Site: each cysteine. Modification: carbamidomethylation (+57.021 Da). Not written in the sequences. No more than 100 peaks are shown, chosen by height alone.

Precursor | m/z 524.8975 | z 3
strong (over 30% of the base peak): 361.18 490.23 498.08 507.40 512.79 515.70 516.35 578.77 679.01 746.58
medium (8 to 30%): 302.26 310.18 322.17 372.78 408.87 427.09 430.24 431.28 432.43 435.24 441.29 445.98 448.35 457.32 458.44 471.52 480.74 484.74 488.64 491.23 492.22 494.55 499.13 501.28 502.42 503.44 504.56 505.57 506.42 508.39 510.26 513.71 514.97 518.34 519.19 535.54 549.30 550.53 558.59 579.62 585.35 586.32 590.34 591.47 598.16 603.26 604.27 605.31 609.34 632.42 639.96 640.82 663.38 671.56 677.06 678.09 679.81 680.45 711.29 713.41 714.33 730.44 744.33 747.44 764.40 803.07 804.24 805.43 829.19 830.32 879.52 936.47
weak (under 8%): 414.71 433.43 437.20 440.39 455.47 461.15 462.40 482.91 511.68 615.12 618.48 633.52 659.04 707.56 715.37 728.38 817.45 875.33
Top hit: LGHFCEDEQFYK
ID confidence: strong, 90%
Modifications: only the fixed ones; Theoretical neutral mass: 1571.6715 Da; Precursor mass error: -0.5 ppm; Intensity explained: 9%; Backbone bonds with an ion: 7 of 11; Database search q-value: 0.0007; Taxon: Ceratopteris richardii; Residues the ladder does not order: G2-C5, Y11-K12
Ion assignments:
310.18: y2
372.78: b6²⁺
430.24: b7²⁺
437.20: b4-H2O
457.32: y3
585.35: y4
615.12: b5
632.42: b10²⁺
714.33: y5
715.37: y5 isotope
730.44: y11²⁺
744.33: b6

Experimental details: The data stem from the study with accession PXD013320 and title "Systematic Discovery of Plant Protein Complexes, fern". Species of origin: Ceratopteris richardii. Experimental condition: run type: fraction series; material: frond extract; extract: native extract, size exclusion chromatography. The digesting enzyme was trypsin. Instrument used: Orbitrap Fusion. Expect fragment mass errors of up to 0.5 m/z.